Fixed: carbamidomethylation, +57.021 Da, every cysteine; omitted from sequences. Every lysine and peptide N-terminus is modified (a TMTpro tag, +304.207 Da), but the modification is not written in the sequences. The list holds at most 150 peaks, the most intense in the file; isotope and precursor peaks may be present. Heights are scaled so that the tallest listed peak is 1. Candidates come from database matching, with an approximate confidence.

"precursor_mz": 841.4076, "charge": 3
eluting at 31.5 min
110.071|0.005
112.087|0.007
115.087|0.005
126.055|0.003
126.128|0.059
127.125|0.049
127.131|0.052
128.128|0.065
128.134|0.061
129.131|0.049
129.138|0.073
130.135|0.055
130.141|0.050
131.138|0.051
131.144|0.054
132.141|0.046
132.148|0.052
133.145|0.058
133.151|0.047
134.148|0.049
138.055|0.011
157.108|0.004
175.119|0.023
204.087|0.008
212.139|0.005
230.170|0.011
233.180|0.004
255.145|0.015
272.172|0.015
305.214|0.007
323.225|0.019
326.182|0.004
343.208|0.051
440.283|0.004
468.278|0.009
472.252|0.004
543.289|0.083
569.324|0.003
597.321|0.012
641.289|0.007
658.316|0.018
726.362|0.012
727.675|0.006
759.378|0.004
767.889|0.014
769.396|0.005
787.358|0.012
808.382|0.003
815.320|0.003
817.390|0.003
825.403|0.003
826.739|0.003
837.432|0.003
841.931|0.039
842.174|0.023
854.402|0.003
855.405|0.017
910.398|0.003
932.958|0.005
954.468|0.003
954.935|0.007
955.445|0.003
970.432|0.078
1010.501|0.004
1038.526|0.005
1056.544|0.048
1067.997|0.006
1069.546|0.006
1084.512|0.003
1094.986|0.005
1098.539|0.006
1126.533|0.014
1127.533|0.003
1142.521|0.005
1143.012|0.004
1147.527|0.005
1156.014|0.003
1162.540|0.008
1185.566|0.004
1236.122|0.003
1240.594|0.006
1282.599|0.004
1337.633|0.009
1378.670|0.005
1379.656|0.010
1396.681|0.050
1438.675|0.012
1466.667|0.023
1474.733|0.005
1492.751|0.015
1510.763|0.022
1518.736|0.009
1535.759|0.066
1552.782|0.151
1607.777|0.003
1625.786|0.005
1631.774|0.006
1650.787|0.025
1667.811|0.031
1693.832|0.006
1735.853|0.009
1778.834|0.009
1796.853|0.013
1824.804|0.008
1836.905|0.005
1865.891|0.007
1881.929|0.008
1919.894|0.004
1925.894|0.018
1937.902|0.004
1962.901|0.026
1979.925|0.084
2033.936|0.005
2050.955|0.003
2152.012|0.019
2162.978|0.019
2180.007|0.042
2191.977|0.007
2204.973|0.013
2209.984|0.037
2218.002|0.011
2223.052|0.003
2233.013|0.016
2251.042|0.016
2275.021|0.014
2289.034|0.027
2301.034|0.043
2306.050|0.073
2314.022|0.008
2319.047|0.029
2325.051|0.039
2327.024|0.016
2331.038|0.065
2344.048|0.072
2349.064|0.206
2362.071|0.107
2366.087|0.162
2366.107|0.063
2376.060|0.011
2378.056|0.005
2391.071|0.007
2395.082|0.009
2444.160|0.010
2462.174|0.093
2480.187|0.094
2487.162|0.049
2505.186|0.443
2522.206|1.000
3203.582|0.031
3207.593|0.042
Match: YEEEDRPNEIREDAEAPR (99%)
PTMs: only the fixed ones
Calculated monoisotopic mass: 2521.2006 Da
Precursor mass error: +0.2 ppm
Intensity explained: 59%
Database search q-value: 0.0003
Protein: CXADR-like membrane protein (Clmp, Q8K1G0)
Protein's organism: Rattus norvegicus
Observed mass: 2521.201 Da
Interpreted peaks: 2522.206 (p), 1552.782 (y13), 1979.925 (b13), 543.289 (y5), 970.432 (b5), 129.138 (tag reporter), 1535.759 (y13-NH3), 128.128 (tag reporter), 128.134 (tag reporter), 126.128 (tag reporter), 133.145 (tag reporter), 130.135 (tag reporter), 131.144 (tag reporter), 132.148 (tag reporter), 127.131 (tag reporter), 131.138 (tag reporter), 343.208 (y3), 130.141 (tag reporter), 1396.681 (y12), 134.148 (tag reporter), 127.125 (tag reporter), 129.131 (tag reporter), 1056.544 (y9), 133.151 (tag reporter), 132.141 (tag reporter), 2180.007 (b15), 1667.811 (y14), 1962.901 (b13-NH3), 1650.787 (y14-NH3), 1466.667 (b9), 175.119 (y1), 2162.978 (b15-NH3), 2152.012 (a15), 658.316 (y6), 1925.894 (y16), 855.405 (b4), 2233.013 (b16-H2O), 2251.042 (b16), 255.145 (y2-NH3), 272.172 (y2), 1126.533 (b6), 767.889 (y13-H2O++), 1796.853 (y15), 597.321 (b2), 1438.675 (a9), 726.362 (b3), 787.358 (y7), 1379.656 (y12-NH3), 1735.853 (b11), 468.278 (b1), 1778.834 (y15-H2O), 1337.633 (b8), 112.087 (R-NH3 immonium), 641.289 (y6-NH3), 954.935 (y16-NH3++), 305.214 (cleaved tag), 1098.539 (a6), 1038.526 (y9-H2O), 932.958 (b12++), 1378.670 (y12-H2O), 2033.936 (b14-NH3), 1282.599 (y11-NH3), 157.108 (y1-H2O), 440.283 (a1), 326.182 (y3-NH3), 472.252 (y4), 1127.533 (b6 13C), 825.403 (y14-H2O++), 2050.955 (b14), 2223.052 (a16), 569.324 (a2), 955.445 (y16-NH3++ 13C)

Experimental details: The sample was prepared from Rattus norvegicus. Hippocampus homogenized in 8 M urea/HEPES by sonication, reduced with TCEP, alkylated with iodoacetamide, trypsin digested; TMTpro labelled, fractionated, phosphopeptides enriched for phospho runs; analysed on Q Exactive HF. The sample: material: hippocampus; time: young adult (8 weeks old at start); tmt mix: ethanol gavage and water gavage rats; fraction: 20. Digestion: trypsin. The peptides were measured on Q Exactive HF.